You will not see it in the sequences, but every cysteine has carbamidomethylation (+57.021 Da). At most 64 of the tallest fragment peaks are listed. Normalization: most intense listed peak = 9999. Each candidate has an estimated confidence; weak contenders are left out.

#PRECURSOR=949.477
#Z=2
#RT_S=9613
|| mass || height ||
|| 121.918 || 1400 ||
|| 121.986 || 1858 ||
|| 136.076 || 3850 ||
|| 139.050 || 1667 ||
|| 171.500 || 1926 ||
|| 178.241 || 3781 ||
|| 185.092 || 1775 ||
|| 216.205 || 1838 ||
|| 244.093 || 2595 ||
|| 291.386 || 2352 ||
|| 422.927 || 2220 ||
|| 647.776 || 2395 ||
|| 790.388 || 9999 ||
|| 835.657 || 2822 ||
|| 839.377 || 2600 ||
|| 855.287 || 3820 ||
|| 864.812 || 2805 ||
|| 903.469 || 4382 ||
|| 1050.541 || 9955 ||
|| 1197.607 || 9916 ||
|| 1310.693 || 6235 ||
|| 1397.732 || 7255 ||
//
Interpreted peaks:
* 790.39 = y6
* 903.47 = y7
* 1050.54 = y8
* 1197.61 = y9
* 1310.69 = y10
* 1397.73 = y11
* 244.09 = internal-DQ
Call: SGDQLSLFFLPFQENR [90%]
Mods: none | Molecular formula: C87H128N22O26 | Calculated monoisotopic mass: 1896.9370 Da | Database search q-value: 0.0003 | Source protein: AO13 ankyrin (unc-44, Q17343) | Residues: 1408-1423 | Taxon: Caenorhabditis elegans | Observed mass: 1896.939 Da

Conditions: Organism(s): Caenorhabditis elegans. Conditions of this sample: material: whole body; genotype: wild type; treatment: Escherichia coli OP50 (control); time: 12 h post L4 (young adult); medium: peptone-free medium plates. Proteolytic enzyme: trypsin. Data were collected with HCD fragmentation on Orbitrap Fusion Lumos.